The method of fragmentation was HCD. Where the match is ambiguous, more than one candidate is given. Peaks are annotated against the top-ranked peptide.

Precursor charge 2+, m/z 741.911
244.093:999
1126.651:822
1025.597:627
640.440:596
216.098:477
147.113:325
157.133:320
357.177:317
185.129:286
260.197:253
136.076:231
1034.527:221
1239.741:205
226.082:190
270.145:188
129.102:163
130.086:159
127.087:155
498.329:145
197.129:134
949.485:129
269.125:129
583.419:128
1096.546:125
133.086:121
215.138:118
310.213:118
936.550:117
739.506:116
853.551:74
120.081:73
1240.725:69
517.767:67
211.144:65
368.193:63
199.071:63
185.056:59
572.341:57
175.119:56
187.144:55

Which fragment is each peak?
244.093 b2 | 1126.651 y11 | 1025.597 y10 | 640.440 y6 | 216.098 a2 | 147.113 y1 | 357.177 b3 | 260.197 y2 | 1239.741 y12 | 226.082 b2-H2O | 129.102 y1-H2O | 130.086 y1-NH3 | 197.129 LT-H2O internal | 583.419 y5 | 215.138 LT internal | 739.506 y7 | 853.551 y8 | 211.144 PL internal | 368.193 NVGP internal | 187.144 LT-CO internal

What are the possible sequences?
NELTGDNVGPLILK
Confidence in the match: 99%

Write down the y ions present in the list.
y1, y2, y5, y6, y7, y8, y10, y11 and y12.